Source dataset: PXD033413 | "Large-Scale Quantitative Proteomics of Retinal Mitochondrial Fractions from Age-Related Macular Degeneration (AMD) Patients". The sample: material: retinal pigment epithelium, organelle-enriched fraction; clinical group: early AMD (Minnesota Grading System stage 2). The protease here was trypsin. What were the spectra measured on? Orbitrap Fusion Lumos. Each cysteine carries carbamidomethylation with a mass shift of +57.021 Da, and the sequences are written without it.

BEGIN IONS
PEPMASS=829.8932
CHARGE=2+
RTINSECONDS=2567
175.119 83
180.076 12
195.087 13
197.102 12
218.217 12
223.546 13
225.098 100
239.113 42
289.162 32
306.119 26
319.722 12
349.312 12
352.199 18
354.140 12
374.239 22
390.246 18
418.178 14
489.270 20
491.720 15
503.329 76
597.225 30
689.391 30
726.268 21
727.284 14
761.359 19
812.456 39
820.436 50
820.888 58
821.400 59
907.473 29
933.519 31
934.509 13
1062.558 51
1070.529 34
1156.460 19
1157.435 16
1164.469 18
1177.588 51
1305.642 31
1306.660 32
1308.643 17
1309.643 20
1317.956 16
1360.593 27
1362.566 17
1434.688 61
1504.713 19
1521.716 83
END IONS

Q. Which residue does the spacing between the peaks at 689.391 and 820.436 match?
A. The gap equals 131.045 and corresponds to methionine (M), which has a residue mass of 131.040.

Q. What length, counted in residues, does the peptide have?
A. The peptide has 14 residues.

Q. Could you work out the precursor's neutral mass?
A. 1657.772 Da = 2 × (m/z − 1.00728).

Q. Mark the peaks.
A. {"175.119": "y1", "197.102": "a2", "225.098": "b2", "354.140": "b3", "390.246": "y3", "503.329": "y4", "597.225": "b5", "689.391": "y6", "726.268": "b6", "761.359": "y13²⁺", "820.436": "y7", "820.888": "precursor-H2O²⁺", "933.519": "y8", "1062.558": "y9", "1156.460": "b10", "1177.588": "y10", "1305.642": "y11", "1434.688": "y12", "1521.716": "y13"}

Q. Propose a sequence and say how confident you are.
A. {"HSEQDELMADISKR": 0.99}